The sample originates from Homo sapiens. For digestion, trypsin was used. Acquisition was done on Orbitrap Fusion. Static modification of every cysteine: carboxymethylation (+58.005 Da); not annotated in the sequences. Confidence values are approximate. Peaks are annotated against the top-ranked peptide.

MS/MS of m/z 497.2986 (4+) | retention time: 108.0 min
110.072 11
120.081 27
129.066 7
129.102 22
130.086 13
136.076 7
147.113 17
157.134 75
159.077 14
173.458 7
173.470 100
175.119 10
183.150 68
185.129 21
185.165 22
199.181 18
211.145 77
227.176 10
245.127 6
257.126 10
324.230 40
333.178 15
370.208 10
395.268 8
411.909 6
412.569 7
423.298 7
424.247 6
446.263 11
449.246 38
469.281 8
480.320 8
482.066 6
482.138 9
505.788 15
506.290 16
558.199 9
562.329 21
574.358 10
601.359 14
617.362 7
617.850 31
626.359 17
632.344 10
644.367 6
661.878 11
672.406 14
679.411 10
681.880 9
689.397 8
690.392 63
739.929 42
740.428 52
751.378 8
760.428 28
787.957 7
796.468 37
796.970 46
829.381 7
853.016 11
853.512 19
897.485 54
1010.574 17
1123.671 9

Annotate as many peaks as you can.
m/z 110.07: imm(H)
m/z 129.07: int. GA
m/z 129.10: y1-H2O
m/z 130.09: y1-NH3
m/z 147.11: y1
m/z 157.13: a2
m/z 183.15: int. LP-CO
m/z 185.13: b2
m/z 199.18: int. LI-CO
m/z 211.15: int. LP
m/z 227.18: int. LI
m/z 257.13: int. GAQ
m/z 324.23: int. LPL
m/z 333.18: y3
m/z 370.21: int. GAQL
m/z 395.27: b4
m/z 423.30: int. PLIV
m/z 446.26: y4
m/z 449.25: y8++
m/z 480.32: int. PLIVG
m/z 505.79: y9++
m/z 506.29: y9++ M+1
m/z 562.33: y10++
m/z 574.36: y5
m/z 601.36: y17+++
m/z 617.36: y11-H2O++
m/z 617.85: y11-NH3++
m/z 626.36: y11++
m/z 661.88: y12++
m/z 681.88: y13-NH3++
m/z 690.39: y13++
m/z 739.93: y14++
m/z 740.43: y14++ M+1
m/z 760.43: y7
m/z 787.96: y15-NH3++
m/z 796.47: y15++
m/z 796.97: y15++ M+1
m/z 853.02: y16++
m/z 853.51: y16++ M+1
m/z 897.49: y8
m/z 1010.57: y9

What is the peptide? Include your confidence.
ALPLIVGAQLIHADKLGEK
Reliability: 99%

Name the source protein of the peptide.
Heterochromatin protein 1-binding protein 3 (HP1BP3, Q5SSJ5), residues 15 to 33.